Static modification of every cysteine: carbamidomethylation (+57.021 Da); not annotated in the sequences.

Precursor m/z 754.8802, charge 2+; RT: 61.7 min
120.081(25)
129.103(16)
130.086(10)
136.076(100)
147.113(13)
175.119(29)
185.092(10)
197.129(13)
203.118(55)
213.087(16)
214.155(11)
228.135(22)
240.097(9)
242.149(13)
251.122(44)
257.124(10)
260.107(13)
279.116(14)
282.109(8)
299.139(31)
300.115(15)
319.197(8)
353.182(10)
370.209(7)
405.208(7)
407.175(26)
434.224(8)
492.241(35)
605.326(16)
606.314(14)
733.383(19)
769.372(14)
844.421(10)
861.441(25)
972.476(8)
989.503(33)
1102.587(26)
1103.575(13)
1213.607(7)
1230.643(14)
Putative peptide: FMQLQQQISTER
Assignment confidence: near certain, 99%
Mods: none
Precursor mass error: +0.4 ppm
Share of listed intensity explained: 51%
Cleavages seen: 9 of 11
Protein match: Ribosomal protein uS12 methylthiotransferase RimO (rimO, B4F137)
Assigned peaks:
175.119 → y1 +R
405.208 → y3 +TE
492.241 → y4 +S
605.326 → y5 +I
733.383 → y6 +Q
861.441 → y7 +Q
989.503 → y8 +Q
1102.587 → y9 +L
1230.643 → y10 +Q
279.116 → b2 +FM
407.175 → b3 +Q
844.421 → y7-NH3
972.476 → y8-NH3
1213.607 → y10-NH3
251.122 → a2
214.155 → internal QL-CO
242.149 → internal QL
257.124 → internal QQ
260.107 → internal MQ
370.209 → internal QLQ
120.081 → immonium F

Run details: Species listed for the study: Candida albicans and Proteus mirabilis HI4320. Sample conditions: strain: HI4320; medium: KBM cell culture medium; treatment: none (unconditioned medium); time: 5 h. Enzyme used for proteolysis: trypsin. Recorded on Q Exactive HF.